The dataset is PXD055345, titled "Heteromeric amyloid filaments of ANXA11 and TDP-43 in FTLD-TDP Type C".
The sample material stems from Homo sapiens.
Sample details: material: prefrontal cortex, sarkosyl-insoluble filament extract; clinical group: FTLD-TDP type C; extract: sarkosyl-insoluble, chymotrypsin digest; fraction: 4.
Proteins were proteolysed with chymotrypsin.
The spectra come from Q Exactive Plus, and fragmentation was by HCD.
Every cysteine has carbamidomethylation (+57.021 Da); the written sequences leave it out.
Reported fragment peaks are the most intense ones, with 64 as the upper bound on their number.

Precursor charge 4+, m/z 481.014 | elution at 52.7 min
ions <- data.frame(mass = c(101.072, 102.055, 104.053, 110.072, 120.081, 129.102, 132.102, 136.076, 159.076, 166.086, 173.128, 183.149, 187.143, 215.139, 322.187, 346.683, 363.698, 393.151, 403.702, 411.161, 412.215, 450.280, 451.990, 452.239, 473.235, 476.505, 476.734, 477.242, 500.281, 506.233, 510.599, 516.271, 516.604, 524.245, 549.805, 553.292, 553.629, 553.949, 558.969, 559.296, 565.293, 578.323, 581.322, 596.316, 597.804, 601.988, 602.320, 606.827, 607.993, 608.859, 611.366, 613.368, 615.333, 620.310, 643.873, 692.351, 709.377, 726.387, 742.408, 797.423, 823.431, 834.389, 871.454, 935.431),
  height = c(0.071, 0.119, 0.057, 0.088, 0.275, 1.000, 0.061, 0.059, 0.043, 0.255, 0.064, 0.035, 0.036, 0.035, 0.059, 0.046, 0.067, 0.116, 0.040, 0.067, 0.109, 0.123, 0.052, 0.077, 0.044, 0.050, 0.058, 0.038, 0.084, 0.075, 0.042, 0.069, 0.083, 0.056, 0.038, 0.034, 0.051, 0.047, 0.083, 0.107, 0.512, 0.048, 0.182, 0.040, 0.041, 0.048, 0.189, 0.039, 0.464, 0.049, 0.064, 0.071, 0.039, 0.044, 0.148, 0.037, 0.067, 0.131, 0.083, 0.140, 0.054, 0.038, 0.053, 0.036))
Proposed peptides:
  VKTRLELEENQMKRF (0.99)
Calculated monoisotopic mass: 1920.0251 Da | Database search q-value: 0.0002 | Protein match: ATP-binding cassette sub-family F member 2 (ABCF2, Q9UG63) | Protein positions: 314-328
Annotation: 101.07 -> imm Q, 102.06 -> imm E, 104.05 -> imm M, 120.08 -> imm F, 166.09 -> y1, 322.19 -> y2, 346.68 -> y5-NH3 2+, 403.70 -> y6-NH3 2+, 412.22 -> y6 2+, 450.28 -> y3, 476.51 -> prec-H2O 4+, 476.73 -> y7 2+, 500.28 -> internal TRLE, 549.81 -> b9 2+, 565.29 -> y13 3+, 581.32 -> y4, 597.80 -> y9 2+, 606.83 -> b10 2+, 607.99 -> y14 3+, 692.35 -> y5-NH3, 709.38 -> y5, 823.43 -> y6, 935.43 -> y7-NH3